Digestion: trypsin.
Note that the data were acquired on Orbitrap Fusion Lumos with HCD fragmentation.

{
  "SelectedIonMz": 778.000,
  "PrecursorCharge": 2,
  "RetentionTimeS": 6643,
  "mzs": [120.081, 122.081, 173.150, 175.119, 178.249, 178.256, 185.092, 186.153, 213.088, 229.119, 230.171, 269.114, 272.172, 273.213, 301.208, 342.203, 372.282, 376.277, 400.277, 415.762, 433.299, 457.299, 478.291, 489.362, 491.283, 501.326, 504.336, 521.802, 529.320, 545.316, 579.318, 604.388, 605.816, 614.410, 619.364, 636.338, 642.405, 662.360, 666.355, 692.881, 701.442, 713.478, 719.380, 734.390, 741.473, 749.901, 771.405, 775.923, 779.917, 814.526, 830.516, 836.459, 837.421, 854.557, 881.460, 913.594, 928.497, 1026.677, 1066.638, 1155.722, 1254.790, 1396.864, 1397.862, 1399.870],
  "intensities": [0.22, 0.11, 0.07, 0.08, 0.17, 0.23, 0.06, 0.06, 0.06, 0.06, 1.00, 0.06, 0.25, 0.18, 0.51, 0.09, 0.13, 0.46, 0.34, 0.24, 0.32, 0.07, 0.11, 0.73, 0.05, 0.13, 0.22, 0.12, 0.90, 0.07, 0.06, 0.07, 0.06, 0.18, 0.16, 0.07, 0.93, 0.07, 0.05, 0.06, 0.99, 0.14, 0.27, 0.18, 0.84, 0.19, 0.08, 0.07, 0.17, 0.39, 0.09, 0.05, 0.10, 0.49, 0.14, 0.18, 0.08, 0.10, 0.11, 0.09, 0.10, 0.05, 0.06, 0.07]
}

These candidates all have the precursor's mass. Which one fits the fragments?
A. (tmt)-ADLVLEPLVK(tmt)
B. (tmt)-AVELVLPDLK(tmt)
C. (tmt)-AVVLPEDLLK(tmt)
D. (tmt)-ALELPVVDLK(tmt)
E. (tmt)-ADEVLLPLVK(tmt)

(B)

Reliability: 99%
Peak assignments: 185.092 (PD-CO internal), 213.088 (PD internal), 229.119 (VE internal), 230.171 (cleaved tag), 273.213 (a1), 301.208 (b1), 342.203 (VEL internal), 372.282 (a2), 376.277 (y1), 400.277 (b2), 457.299 (y6++), 489.362 (y2), 501.326 (a3), 529.320 (b3), 604.388 (y3), 614.410 (a4), 642.405 (b4), 701.442 (y4), 713.478 (a5), 741.473 (b5), 814.526 (y5), 854.557 (b6), 913.594 (y6), 1026.677 (y7), 1066.638 (b8), 1155.722 (y8), 1254.790 (y9)